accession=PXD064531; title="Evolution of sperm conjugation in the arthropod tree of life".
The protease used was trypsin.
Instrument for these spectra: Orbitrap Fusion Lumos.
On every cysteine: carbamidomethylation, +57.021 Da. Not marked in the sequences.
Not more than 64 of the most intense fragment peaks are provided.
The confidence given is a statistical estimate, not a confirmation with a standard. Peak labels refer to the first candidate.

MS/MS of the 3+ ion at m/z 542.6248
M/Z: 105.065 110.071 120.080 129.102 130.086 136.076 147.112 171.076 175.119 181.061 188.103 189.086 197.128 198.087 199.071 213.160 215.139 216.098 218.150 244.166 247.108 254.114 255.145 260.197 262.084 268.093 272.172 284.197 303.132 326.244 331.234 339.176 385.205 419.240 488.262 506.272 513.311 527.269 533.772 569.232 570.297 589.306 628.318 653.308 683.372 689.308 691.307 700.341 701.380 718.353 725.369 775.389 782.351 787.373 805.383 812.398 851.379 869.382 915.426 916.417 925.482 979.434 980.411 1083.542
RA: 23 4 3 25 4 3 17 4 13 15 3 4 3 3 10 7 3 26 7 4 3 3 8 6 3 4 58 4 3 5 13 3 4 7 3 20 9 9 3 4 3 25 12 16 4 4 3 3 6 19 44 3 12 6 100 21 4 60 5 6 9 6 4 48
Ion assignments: y1 +R (175.119) | y4 +SHQ (527.269) | y5 +T (628.318) | y6 +P (725.369) | y7 +S (812.398) | y8 +L (925.482) | b2 +ST (189.086) | b7 (701.380) | b2-H2O (171.076) | b7-H2O (683.372) | Imm-H (110.071)
What it could be:
- STKPSSLLSPTSHQR: confident
Modifications: none
Molecular formula: C68H116N22O24
Monoisotopic mass: 1624.8533 Da
Intensity explained: 17%
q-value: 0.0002
Protein match: MPN domain-containing protein (g.22232, A0A1B6G315)
Probably co-isolated: SQSEM(+15.99)SFPR, charge 2, m/z 542.74; its peaks: b2 (216.098) | y2 (272.172) | y3 (419.240) | y4 (506.272) | y5 (653.308) | y6 (782.351) | y7 (869.382)